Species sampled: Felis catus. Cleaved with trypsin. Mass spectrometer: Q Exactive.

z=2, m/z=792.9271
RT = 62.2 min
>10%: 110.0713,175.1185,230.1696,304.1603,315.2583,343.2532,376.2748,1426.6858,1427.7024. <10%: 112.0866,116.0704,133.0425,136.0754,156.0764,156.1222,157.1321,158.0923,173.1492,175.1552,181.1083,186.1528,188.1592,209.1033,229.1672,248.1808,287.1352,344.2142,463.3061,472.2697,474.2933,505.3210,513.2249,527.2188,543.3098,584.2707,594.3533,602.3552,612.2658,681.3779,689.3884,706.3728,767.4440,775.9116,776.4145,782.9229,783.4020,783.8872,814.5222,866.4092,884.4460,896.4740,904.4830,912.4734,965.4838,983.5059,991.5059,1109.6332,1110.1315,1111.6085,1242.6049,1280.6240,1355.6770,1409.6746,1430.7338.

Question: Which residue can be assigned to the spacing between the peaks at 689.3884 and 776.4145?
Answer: Measured gap 87.0261 versus residue mass 87.0320: a match to serine (S).

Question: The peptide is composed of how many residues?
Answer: A total of 10 residues.

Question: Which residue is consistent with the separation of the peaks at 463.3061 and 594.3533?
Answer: Delta = 131.0472; match: methionine (M) (residue mass 131.0405).

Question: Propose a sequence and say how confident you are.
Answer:
* [+229.1629]-IMQSSQSMSK[+229.1629] 99%

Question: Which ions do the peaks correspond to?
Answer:
whole tag 230.17
b1 343.25
y1 376.27
a1 315.26
y2 463.31
b2 474.29
y9 1242.60
b3 602.36
y7 983.51
y4 681.38
b6 904.48
b4 689.39
b5 776.41
y3 594.35
y7-H2O 965.48
y6 896.47
b7 991.51

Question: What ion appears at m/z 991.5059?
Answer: m/z 991.5059 corresponds to b7, i.e. the first 7 residues (IMQSSQS), charge 1+.

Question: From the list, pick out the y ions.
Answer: y1, y2, y3, y4, y6, y7 and y9.

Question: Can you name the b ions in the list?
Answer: b1, b2, b3, b4, b5, b6 and b7.

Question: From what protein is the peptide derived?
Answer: Attractin (ATRN, A0ABI7Y719), residues 830 to 839.